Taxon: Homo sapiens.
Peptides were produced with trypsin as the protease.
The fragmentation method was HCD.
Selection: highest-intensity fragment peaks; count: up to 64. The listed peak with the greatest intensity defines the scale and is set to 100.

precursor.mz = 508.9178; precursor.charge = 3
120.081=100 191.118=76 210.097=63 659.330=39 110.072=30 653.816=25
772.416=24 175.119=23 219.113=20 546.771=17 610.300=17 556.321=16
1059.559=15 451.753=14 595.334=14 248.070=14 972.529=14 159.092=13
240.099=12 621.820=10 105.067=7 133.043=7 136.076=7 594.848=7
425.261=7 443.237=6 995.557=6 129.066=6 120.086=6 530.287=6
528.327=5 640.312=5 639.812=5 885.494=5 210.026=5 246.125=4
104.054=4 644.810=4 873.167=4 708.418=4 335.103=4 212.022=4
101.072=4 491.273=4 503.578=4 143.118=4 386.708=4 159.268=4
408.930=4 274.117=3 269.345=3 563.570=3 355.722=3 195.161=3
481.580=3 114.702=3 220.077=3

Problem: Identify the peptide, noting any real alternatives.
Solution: AFSC[Carbamidomethyl]SSLLSM[Oxidation]HLR
Reliability: 99%

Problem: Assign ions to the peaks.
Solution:
- immonium M, 104.054
- immonium H, 110.072
- immonium F, 120.081
- immonium C(cam), 133.043
- y1, 175.119
- a2, 191.118
- b2, 219.113
- internal SC[Carbamidomethyl]-CO, 220.077
- internal SC[Carbamidomethyl], 248.070
- internal SC[Carbamidomethyl]S, 335.103
- y6^2, 386.708
- y3, 425.261
- y9^2, 530.287
- y5-CH4SO, 595.334
- y10^2, 610.300
- y11-CH4SO^2, 621.820
- y11-H2O^2, 644.810
- y11^2, 653.816
- y5, 659.330
- y6-CH4SO, 708.418
- y6, 772.416
- y7, 885.494
- y8, 972.529
- y9-CH4SO, 995.557
- y9, 1059.559

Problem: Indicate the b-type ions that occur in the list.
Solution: b2.

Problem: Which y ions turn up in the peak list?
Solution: y1, y3, y5, y6, y7, y8, y9, y10 and y11.